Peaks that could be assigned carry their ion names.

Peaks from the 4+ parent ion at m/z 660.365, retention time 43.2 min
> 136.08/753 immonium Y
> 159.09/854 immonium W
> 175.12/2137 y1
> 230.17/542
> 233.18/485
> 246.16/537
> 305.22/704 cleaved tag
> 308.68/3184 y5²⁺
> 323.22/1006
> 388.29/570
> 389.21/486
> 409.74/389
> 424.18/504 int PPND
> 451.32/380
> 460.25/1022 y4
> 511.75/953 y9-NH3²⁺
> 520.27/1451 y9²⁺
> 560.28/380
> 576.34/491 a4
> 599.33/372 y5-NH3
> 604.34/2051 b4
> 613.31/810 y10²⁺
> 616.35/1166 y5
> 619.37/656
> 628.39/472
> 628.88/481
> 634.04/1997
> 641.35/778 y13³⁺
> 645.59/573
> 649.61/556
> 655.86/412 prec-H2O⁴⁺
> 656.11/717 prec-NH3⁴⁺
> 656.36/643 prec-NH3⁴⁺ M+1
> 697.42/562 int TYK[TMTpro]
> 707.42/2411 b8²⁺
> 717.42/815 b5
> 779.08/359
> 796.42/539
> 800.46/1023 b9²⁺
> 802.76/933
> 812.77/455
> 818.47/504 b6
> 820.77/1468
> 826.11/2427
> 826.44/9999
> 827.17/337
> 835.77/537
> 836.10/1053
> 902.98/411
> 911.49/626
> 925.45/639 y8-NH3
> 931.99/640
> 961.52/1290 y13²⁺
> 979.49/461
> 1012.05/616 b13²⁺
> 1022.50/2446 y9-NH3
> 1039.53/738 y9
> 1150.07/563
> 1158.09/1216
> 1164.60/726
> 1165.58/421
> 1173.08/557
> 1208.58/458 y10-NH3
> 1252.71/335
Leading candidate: [TMTpro]-GGGQITYK[TMTpro]WPPNDRPSTR - 90%
Modified residues: a TMTpro tag on the N-terminus and a TMTpro tag on K8
Formula: C105[13C]14H186N30[15N]4O33
Calculated mass: 2637.4273 Da
Bond coverage: 8 of 17
Measured neutral mass: 2637.431 Da
Stretches of unproven order: G1-Q4, Y7-K8, P10-D13, P15-T17

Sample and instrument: In terms of species, the sample is from Mus musculus. Conditions of this sample: extract: streptavidin-enriched biotinylated proteins; fraction: fraction 11. Protease for the digest: trypsin. Fragmentation = HCD.